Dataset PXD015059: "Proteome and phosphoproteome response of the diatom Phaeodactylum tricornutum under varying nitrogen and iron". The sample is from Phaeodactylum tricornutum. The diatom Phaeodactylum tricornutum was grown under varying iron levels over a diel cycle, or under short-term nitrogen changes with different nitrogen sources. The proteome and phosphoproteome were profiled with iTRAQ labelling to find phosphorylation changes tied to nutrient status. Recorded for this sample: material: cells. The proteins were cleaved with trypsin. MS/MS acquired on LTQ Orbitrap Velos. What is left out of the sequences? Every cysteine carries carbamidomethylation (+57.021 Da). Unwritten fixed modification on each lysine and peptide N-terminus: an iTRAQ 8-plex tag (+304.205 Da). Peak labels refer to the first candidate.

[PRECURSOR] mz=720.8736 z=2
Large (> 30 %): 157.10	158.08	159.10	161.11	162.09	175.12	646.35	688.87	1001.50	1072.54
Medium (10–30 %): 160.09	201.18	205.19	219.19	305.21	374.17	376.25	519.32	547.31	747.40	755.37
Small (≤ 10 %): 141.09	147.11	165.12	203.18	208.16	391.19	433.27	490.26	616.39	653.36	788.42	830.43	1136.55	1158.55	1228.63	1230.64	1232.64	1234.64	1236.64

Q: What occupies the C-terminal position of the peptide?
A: R = arginine.

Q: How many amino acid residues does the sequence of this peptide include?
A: 11 residues long.

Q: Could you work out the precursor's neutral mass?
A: The expression (m/z − 1.00728) × 2 evaluates to 1439.733 Da.

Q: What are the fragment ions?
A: 175.12 [y1 +R]; 391.19 [y3 +SE]; 490.26 [y4 +V]; 646.35 [y6 +GV]; 747.40 [y7 +T]; 376.25 [b1 +A]; 433.27 [b2 +G]; 547.31 [b3 +N]; 374.17 [y3-NH3]; 830.43 [y8-CH4SO]; 1001.50 [y10-CH4SO]; 788.42 [b6-CH4SO]; 519.32 [a3]; 688.87 [precursor-CH4SO++]

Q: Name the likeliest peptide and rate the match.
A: AGNM(ox)TGVVSER [0.99]

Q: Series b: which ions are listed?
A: b1, b2 and b3.

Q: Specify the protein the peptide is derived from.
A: CBS domain-containing protein (PHATRDRAFT_47178, B7G2R8), residues 73 to 83.